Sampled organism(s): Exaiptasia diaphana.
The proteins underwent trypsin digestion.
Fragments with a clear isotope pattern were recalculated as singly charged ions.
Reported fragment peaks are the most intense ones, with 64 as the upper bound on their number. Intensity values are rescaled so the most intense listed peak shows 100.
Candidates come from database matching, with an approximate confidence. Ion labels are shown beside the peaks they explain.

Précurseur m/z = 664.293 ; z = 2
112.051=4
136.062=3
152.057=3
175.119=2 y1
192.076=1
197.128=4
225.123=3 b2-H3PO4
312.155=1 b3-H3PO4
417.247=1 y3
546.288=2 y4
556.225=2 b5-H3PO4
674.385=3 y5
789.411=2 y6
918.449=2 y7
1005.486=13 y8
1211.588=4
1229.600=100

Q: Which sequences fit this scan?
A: (ac)-S(ph)ISEDKELER
Estimated probability: 99%